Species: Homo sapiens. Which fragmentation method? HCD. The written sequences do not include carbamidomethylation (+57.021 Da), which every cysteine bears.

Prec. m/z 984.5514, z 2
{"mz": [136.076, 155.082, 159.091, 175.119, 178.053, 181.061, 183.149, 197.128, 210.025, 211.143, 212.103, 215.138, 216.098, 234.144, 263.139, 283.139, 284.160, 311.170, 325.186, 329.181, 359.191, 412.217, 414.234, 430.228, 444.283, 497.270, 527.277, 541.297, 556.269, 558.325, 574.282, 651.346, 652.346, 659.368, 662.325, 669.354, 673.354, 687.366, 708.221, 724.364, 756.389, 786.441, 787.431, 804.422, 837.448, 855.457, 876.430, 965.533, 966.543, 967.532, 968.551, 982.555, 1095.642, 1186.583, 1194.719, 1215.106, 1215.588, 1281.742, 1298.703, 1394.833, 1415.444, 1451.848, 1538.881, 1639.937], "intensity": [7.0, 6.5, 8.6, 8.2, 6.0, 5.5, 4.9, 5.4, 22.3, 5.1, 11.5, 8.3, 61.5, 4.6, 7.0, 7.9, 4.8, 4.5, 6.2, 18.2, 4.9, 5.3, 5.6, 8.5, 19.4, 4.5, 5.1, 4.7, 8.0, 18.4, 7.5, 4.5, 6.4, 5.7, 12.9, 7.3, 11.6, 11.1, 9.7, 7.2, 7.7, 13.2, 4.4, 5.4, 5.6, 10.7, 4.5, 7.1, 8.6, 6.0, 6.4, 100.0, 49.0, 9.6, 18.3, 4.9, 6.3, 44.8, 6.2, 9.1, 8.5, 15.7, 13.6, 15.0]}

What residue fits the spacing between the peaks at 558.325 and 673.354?
Gap of 115.029 observed, consistent with residue mass 115.027 for aspartate (D).

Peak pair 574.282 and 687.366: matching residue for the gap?
The difference is 113.084, which corresponds to leucine or isoleucine (L/I), residue mass 113.084.

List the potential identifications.
SQITSGLSVLPVLDNPLSK
Estimated confidence: 99%

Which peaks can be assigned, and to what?
y9 982.555 | b2 216.098 | y10 1095.642 | y12 1281.742 | y4 444.283 | y5 558.325 | y11 1194.719 | b3 329.181 | y14 1451.848 | y16 1639.937 | y15 1538.881 | y7 786.441 | y6 673.354 | int. NP 212.103 | b7 687.366 | b9-H2O 855.457 | y13 1394.833 | y9-NH3 iso1 966.543 | b4 430.228 | int. IT 215.138 | b6-H2O 556.269 | b8-H2O 756.389 | b6 574.282 | b7-H2O 669.354 | y9-NH3 965.533 | b10-H2O 968.551 | int. NPL 325.186 | int. PV 197.128 | b4-H2O 412.217 | int. LP 211.143 | int. LP-CO 183.149 | int. ITSG 359.191 | y5-NH3 541.297 | y2 234.144 | b3-H2O 311.170